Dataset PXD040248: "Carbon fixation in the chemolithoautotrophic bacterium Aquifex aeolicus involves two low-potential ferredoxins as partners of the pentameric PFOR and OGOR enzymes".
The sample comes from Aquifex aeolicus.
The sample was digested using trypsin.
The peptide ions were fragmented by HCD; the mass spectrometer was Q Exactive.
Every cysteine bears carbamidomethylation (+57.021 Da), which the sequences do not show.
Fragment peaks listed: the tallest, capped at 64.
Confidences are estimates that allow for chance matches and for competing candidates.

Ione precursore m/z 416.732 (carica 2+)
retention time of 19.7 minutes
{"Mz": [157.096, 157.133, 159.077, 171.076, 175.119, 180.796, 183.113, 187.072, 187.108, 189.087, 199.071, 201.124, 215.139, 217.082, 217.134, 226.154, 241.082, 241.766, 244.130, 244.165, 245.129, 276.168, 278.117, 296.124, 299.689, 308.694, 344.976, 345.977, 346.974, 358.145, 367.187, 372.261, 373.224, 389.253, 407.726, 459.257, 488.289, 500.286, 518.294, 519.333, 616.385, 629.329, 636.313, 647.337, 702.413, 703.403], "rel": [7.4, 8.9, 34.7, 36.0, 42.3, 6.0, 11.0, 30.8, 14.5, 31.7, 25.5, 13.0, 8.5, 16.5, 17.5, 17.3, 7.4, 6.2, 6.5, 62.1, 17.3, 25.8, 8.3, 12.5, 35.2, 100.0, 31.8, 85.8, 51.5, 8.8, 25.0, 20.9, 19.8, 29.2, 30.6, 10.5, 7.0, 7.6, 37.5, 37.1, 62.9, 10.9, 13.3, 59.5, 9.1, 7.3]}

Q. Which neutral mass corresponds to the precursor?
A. The m/z less the proton mass (1.00728), all multiplied by 2, is 831.449 Da.

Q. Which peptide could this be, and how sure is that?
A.
1) ESPFKPK (confidence 98%)

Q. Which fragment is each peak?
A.
y2: 244.165
y3: 372.261
y4: 519.333
y5: 616.385
y5++: 308.694
y6: 703.403
b2: 217.082
y2-H2O: 226.154
b2-H2O: 199.071
b3-H2O: 296.124
a2: 189.087
prec-H2O++: 407.726
internal-PFK: 373.224

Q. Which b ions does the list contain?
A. b2.